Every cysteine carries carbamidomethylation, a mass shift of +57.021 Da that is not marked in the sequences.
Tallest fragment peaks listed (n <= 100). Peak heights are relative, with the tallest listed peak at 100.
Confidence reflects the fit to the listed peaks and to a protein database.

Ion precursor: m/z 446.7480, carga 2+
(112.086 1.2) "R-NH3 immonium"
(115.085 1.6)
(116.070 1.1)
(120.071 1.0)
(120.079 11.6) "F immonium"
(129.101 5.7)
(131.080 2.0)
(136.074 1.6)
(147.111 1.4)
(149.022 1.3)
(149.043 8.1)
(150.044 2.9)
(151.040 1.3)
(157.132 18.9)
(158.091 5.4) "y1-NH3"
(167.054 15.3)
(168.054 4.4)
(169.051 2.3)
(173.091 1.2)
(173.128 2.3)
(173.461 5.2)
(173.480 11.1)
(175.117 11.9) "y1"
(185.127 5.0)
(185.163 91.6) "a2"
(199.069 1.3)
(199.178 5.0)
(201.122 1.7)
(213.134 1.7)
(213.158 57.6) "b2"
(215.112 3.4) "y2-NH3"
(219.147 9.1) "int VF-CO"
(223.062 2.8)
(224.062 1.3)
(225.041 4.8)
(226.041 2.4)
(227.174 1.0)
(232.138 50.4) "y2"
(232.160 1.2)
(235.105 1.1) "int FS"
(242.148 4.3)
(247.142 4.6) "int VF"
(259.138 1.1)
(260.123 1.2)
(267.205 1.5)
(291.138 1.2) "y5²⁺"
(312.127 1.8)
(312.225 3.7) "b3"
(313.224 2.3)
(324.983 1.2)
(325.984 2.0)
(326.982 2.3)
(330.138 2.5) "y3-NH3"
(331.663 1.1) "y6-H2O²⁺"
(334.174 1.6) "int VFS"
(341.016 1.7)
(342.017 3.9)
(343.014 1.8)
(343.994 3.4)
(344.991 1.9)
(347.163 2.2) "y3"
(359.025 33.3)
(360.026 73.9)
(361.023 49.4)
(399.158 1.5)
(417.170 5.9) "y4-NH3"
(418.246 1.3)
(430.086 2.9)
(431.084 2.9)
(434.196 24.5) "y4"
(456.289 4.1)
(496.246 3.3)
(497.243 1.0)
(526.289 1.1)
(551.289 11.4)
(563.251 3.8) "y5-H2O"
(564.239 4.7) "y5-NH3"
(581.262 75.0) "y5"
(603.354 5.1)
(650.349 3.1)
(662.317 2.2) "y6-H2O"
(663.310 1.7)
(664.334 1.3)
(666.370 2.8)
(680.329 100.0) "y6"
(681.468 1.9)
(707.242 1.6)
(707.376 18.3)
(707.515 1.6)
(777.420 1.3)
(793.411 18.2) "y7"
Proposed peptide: VLVFSDGR (0.99)
Mods: none
Elemental formula: C40H65N11O12
Theoretical neutral mass: 891.4814 Da
Precursor mass error: +0.0 ppm
Matched intensity: 57%
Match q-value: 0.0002
Protein match: Tryptophan 2,3-dioxygenase (TDO2, A0A498NRY6)
Protein positions: 1191-1198
Organism: Labeo rohita
Precursor neutral mass: 891.481 Da
Order taken from the database: none

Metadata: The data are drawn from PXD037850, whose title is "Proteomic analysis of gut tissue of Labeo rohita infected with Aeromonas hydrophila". Origin (species): Labeo rohita. The digestion used trypsin. Data were collected with HCD fragmentation on Orbitrap Fusion.